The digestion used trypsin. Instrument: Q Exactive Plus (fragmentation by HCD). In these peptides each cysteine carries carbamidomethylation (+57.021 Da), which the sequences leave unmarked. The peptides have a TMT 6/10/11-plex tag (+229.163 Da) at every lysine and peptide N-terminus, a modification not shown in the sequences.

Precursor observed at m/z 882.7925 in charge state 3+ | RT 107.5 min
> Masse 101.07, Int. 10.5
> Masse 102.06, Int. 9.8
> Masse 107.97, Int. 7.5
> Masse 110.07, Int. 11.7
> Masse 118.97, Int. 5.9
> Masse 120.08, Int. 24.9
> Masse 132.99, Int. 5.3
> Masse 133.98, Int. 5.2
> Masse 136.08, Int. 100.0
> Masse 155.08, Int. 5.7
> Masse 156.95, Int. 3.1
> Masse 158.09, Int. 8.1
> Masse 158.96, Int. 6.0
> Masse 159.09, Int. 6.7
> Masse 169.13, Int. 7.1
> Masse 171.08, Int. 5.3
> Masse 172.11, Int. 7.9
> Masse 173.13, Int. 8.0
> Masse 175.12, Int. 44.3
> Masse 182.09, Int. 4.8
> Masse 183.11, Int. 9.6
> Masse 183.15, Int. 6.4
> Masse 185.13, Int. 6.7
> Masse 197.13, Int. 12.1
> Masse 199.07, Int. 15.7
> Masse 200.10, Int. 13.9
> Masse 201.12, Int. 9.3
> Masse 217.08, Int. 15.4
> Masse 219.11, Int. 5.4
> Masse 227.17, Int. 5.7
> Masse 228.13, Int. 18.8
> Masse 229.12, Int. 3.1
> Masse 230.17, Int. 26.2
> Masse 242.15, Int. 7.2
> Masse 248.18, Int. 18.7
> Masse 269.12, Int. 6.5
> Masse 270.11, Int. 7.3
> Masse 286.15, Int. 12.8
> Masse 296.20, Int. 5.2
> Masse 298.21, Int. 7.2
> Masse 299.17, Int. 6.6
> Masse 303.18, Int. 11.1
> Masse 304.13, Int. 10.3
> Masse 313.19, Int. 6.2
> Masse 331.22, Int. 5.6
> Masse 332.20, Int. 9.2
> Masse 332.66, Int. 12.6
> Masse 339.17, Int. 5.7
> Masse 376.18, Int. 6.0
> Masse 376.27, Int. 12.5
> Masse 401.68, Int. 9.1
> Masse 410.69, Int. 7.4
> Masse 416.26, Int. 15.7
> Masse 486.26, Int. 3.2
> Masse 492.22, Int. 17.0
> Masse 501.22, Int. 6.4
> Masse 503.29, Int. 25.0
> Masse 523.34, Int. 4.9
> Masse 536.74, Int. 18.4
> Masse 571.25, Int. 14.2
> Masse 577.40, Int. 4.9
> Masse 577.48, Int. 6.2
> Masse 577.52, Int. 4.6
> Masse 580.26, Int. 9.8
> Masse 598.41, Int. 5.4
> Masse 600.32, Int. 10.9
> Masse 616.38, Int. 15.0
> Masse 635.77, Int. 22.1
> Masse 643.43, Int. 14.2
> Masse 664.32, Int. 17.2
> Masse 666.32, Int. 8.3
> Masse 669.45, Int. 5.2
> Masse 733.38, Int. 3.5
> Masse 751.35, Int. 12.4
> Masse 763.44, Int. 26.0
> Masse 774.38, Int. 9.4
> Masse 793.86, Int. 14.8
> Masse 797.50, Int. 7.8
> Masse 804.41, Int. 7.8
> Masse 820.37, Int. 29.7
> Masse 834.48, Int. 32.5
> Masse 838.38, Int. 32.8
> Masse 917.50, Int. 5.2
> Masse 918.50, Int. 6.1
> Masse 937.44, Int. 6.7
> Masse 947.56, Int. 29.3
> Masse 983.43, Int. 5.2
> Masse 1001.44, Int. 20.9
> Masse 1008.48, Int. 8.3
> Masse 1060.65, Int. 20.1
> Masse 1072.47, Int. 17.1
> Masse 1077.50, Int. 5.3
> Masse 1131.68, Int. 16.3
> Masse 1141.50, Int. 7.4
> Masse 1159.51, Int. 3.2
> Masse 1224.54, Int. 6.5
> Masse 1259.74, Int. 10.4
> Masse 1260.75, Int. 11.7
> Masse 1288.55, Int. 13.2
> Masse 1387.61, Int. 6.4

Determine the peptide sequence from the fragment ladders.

From precursor m/z 882.7925 and charge 3+, the neutral mass comes to 2645.356 Da.

y series | from C-terminus | start H2O + H+ (19.018):
y1 175.12: +156.10 = R
y2 303.18: +128.06 = Q
y3 416.26: +113.08 = L/I
y4 503.29: +87.03 = S
y5 616.38: +113.09 = L/I
y6 763.44: +147.06 = F
y7 834.48: +71.04 = A
y8 947.56: +113.08 = L/I
y9 1060.65: +113.09 = L/I
y10 1131.68: +71.03 = A
y11 1259.74: +128.06 = Q
The whole peptide (MH+) lies 1386.62 above the last y ion, matching a gap (residues unknown)

b ladder, read from the N-terminal end, beginning with a proton (1.007):
b1 331.22: +330.21 = T with the terminal +229.16
b? 664.32: +333.10 = maybe M(+15.99) + W; order not shown
b? 751.35: +87.03 = S
b? 838.38: +87.03 = S
b? 1001.44: +163.06 = Y
b? 1072.47: +71.03 = A
b? 1159.51: +87.04 = S
b? 1288.55: +129.04 = E
b? 1387.61: +99.06 = V

Result: T[333.10 Da]SSYASEVQALLAFLSLQR, incomplete where a mass is shown. Read L as L or I.

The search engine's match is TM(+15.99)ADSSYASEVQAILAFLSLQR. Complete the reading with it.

333.10 = M(+15.99)AD (calculated 333.099)
The whole peptide comes to 2645.357 Da, against 2645.356 measured.

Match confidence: 99%
Fragment assignments:
175.12: y1
303.18: y2
416.26: y3
503.29: y4
616.38: y5
763.44: y6
834.48: y7
947.56: y8
1060.65: y9
1131.68: y10
1259.74: y11
331.22: b1
664.32: b4
751.35: b5
838.38: b6
1001.44: b7
1072.47: b8
1159.51: b9
1288.55: b10
1387.61: b11
158.09: y1-NH3
286.15: y2-NH3
486.26: y4-NH3
600.32: b4-CH4SO
774.38: b6-CH4SO
820.37: b6-H2O
937.44: b7-CH4SO
983.43: b7-H2O
1008.48: b8-CH4SO
1141.50: b9-H2O
172.11: int. QA-CO
173.13: int. LS-CO
183.11: int. LS-H2O
185.13: int. AI
199.07: int. SE-H2O
200.10: int. QA
201.12: int. LS
217.08: int. SE
219.11: int. AF
227.17: int. IL
228.13: int. VQ
229.12: int. EV
242.15: int. LQ
298.21: int. AIL
299.17: int. VQA
313.19: int. QAI
332.20: int. LAF
101.07: imm. Q
102.06: imm. E
120.08: imm. F
136.08: imm. Y
230.17: tag ion
1260.75: y11 M+1